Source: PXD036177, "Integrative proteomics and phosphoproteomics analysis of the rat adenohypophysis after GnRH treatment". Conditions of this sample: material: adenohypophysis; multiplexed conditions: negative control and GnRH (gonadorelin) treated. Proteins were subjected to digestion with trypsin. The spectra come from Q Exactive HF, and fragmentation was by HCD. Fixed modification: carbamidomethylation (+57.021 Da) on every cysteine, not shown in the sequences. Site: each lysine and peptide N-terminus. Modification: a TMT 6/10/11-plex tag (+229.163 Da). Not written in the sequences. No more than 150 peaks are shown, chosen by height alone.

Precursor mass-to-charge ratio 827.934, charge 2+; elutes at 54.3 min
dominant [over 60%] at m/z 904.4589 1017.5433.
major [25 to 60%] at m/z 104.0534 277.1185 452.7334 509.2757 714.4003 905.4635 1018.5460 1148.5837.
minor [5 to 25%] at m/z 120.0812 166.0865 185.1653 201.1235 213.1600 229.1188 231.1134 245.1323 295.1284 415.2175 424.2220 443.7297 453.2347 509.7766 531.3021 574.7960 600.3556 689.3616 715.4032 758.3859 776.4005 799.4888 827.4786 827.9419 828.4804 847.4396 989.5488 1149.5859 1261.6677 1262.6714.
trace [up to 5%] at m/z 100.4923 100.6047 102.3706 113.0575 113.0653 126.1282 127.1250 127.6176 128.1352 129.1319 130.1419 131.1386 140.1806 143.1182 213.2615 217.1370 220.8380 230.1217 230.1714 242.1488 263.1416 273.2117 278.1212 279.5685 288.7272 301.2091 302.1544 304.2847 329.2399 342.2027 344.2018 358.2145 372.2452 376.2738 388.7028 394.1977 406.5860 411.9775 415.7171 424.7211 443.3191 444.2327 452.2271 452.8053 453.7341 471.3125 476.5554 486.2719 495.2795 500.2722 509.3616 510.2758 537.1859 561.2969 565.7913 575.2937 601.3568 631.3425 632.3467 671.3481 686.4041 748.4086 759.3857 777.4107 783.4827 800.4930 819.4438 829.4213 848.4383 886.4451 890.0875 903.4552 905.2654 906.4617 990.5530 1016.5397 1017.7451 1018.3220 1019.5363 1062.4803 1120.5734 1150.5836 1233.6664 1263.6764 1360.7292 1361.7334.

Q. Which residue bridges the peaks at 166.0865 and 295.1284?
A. A difference of 129.0419 is observed; it matches glutamate (E), residue mass 129.0426.

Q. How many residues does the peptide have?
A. 14 residues long.

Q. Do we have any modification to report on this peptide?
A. No modification to report.

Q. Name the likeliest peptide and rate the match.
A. VSDTGSAGLMLVEF
Match confidence: very strong

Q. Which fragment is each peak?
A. 104.0534: immonium M, 120.0812: immonium F, 126.1282: tag reporter, 127.1250: tag reporter, 128.1352: tag reporter, 129.1319: tag reporter, 130.1419: tag reporter, 131.1386: tag reporter, 166.0865: y1, 185.1653: internal LV-28, 201.1235: internal VE-28, 213.1600: internal LV, 217.1370: internal LM-28, 229.1188: internal VE, 230.1217: internal VE iso1, 230.1714: intact tag, 242.1488: internal AGL, 245.1323: internal LM, 277.1185: y2-18, 278.1212: y2-18 iso1, 295.1284: y2, 302.1544: internal GLM, 329.2399: b1, 342.2027: internal LVE, 344.2018: internal MLV, 358.2145: internal LML, 394.1977: y3, 531.3021: b3, 632.3467: b4, 689.3616: b5, 748.4086: a6, 758.3859: b6-18, 759.3857: b6-18 iso1, 776.4005: b6, 777.4107: b6 iso1, 819.4438: a7, 847.4396: b7, 848.4383: b7 iso1, 886.4451: b8-18, 904.4589: b8, 905.4635: b8 iso1, 906.4617: b8 iso2, 989.5488: a9, 990.5530: a9 iso1, 1017.5433: b9, 1018.5460: b9 iso1, 1148.5837: b10, 1149.5859: b10 iso1, 1150.5836: b10 iso2, 1233.6664: a11, 1261.6677: b11, 1262.6714: b11 iso1, 1263.6764: b11 iso2, 1360.7292: b12, 1361.7334: b12 iso1

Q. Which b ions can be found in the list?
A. b1, b3, b4, b5, b6, b7, b8, b9, b10, b11 and b12.

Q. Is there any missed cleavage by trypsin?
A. No missed cleavages.

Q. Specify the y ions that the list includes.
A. y1, y2 and y3.